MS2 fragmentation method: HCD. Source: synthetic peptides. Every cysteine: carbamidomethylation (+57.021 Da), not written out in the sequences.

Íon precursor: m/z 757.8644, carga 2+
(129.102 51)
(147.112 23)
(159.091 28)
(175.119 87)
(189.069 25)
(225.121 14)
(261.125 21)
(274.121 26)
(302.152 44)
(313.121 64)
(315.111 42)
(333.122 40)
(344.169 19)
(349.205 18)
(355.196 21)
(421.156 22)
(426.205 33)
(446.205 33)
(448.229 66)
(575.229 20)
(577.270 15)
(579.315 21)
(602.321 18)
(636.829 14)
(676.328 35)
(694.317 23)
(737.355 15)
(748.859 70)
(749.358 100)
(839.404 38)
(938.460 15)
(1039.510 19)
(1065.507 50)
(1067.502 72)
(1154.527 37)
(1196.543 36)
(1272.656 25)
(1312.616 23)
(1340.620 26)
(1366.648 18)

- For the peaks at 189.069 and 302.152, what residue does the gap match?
  The difference is 113.083, which corresponds to leucine or isoleucine (L/I), residue mass 113.084.

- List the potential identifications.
  1) MGLMSRYVESWR - 0.99

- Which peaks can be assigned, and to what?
  159.091 -> immonium W, 175.119 -> y(1), 189.069 -> b(2), 274.121 -> int. SW, 302.152 -> b(3), 344.169 -> y(2)-NH3, 448.229 -> y(3), 577.270 -> y(4), 676.328 -> b(6), 748.859 -> parent-H2O++, 749.358 -> parent-NH3++, 938.460 -> b(8), 1039.510 -> a(9), 1065.507 -> y(8)-NH3, 1067.502 -> b(9), 1154.527 -> b(10), 1196.543 -> y(9)-NH3, 1312.616 -> a(11), 1340.620 -> b(11), 1366.648 -> y(11)-NH3

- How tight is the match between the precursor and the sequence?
  The calculated m/z is 757.8658, so the error is -1.8 ppm.

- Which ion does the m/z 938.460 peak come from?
  m/z 938.460 = b(8); the first 8 residues (MGLMSRYV), charge 1+.